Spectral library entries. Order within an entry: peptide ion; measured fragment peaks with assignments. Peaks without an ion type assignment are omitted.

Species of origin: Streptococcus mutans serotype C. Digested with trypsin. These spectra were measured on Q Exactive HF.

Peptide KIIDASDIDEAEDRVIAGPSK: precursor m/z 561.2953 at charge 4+
1142.602 0.08 = y11
971.492 0.16 = b9
942.521 0.04 = y9
856.464 0.09 = b8
827.517 0.03 = y8
807.893 0.04 = y15++
750.381 0.10 = y14++
743.391 1.00 = b7
741.381 0.04 = y14-H2O++
726.366 0.03 = b7-NH3
725.385 0.14 = b7-H2O
715.394 0.03 = a7
693.845 0.67 = y13++
685.342 0.10 = y13-NH3++
684.841 0.04 = y13-H2O++
636.331 0.34 = y12++
628.362 0.12 = b6
627.326 0.14 = y12-H2O++
610.355 0.04 = b6-H2O
571.811 0.39 = y11++
541.334 0.19 = b5
536.292 0.13 = y10++
471.770 0.10 = y9++
470.294 0.19 = b4
459.255 0.31 = y5
414.254 0.04 = y8++
389.128 0.08 = internal DASD
388.219 0.35 = y4
355.270 0.16 = b3
337.261 0.05 = b3-H2O
331.196 0.22 = y3
316.149 0.15 = internal SDI
313.186 0.05 = y3-H2O
245.076 0.17 = internal DE
242.184 0.05 = b2
234.145 0.10 = y2
229.118 0.15 = internal ID
217.081 0.15 = internal DE-CO
203.067 0.04 = internal SD
201.123 0.33 = internal ID-CO
201.087 0.04 = internal EA
187.072 0.04 = internal DA
185.092 0.05 = internal PS
185.056 0.03 = internal SD-H2O
173.092 0.04 = internal EA-CO
159.076 0.04 = internal AS
155.081 0.05 = internal GP
Chance of being right: 99%

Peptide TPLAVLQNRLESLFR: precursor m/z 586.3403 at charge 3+
828.479 0.07 = y14++
780.454 0.59 = y13++ 13C
779.955 0.44 = y13++
764.424 0.05 = y6
723.914 1.00 = y12++ 13C
723.414 0.67 = y12++
688.399 0.28 = y11++ 13C
687.899 0.27 = y11++
638.859 0.23 = y10++ 13C
638.359 0.18 = y10++
312.189 0.05 = b3
305.160 0.06 = y2-NH3
294.182 0.06 = b3-H2O
282.180 0.08 = internal PLA
199.107 0.08 = b2
175.119 0.21 = y1
171.112 0.27 = a2
Chance of being right: 99%

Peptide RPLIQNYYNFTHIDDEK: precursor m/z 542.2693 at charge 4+
1281.564 0.08 = y10
1264.554 0.03 = y10-NH3
1263.563 0.03 = y10-H2O
1118.501 0.16 = y9
1101.490 0.06 = y9-NH3
1004.468 0.17 = y8
868.467 0.03 = b7-NH3
756.353 0.27 = y6
722.426 0.54 = b6
705.402 0.08 = b6-NH3
694.438 0.12 = a6
641.790 0.08 = y10++ 13C
641.290 0.07 = y10++
619.292 0.22 = y5
608.385 0.30 = b5
559.757 0.06 = y9++
506.208 0.23 = y4
502.739 0.03 = y8++
500.224 0.03 = internal NFTH
481.207 0.14 = internal HIDD
480.329 0.76 = b4
452.334 0.43 = a4
441.176 0.02 = internal NYY
391.184 0.10 = y3
367.244 1.00 = b3
349.233 0.11 = b3-H2O
339.250 0.15 = a3
278.113 0.20 = internal NY
276.155 0.33 = y2
262.119 0.06 = internal NF
258.145 0.36 = y2-H2O
254.160 0.24 = b2
250.118 0.23 = internal NY-CO
239.114 0.06 = internal TH
237.134 0.03 = b2-NH3
234.123 0.08 = internal NF-CO
229.119 0.03 = internal ID
227.175 0.07 = internal LI
201.123 0.07 = internal ID-CO
199.180 0.13 = internal LI-CO
Chance of being right: 99%